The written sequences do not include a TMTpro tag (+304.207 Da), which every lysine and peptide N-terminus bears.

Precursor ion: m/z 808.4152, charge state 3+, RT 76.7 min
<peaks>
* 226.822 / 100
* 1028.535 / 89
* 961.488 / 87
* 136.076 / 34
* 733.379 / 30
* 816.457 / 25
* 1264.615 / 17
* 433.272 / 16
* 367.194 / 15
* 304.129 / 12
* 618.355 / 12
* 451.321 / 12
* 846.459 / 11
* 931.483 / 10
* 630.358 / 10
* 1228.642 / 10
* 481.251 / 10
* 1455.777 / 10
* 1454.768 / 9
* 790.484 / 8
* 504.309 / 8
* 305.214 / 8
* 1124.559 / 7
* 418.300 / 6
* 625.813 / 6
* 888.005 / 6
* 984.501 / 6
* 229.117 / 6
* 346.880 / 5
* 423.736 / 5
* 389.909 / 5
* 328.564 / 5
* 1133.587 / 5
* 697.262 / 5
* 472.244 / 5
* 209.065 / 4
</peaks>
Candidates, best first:
- QANDLDYASLPDSVVEQVR: confident
Mods: only the fixed ones | Formula: C98[13C]7H168N26[15N]2O37 | Explained intensity: 62% | Backbone bonds with an ion: 12 of 18 | Observed mass: 2422.224 Da | Order taken from the database: S9-L10, S13-V14, V15-R19
Annotated peaks:
<peaks>
* 226.822 / 100 (n/a)
* 1028.535 / 89 (y9)
* 961.488 / 87 (b6)
* 136.076 / 34 (immonium Y)
* 733.379 / 30 (b4)
* 816.457 / 25 (y7)
* 1264.615 / 17 (b9-H2O)
* 433.272 / 16 (b1)
* 367.194 / 15 (n/a)
* 304.129 / 12 (n/a)
* 618.355 / 12 (b3)
* 451.321 / 12 (n/a)
* 846.459 / 11 (b5)
* 931.483 / 10 (y8)
* 630.358 / 10 (y5)
* 1228.642 / 10 (y11)
* 481.251 / 10 (n/a)
* 1455.777 / 10 (n/a)
* 1454.768 / 9 (n/a)
* 790.484 / 8 (n/a)
* 504.309 / 8 (b2)
* 305.214 / 8 (tag ion)
* 1124.559 / 7 (b7)
* 418.300 / 6 (n/a)
* 625.813 / 6 (n/a)
* 888.005 / 6 (n/a)
* 984.501 / 6 (n/a)
* 229.117 / 6 (int DL)
* 346.880 / 5 (n/a)
* 423.736 / 5 (n/a)
* 389.909 / 5 (n/a)
* 328.564 / 5 (n/a)
* 1133.587 / 5 (n/a)
* 697.262 / 5 (n/a)
* 472.244 / 5 (n/a)
* 209.065 / 4 (n/a)
</peaks>

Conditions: Protease used: trypsin. Spectra from Orbitrap Fusion Lumos.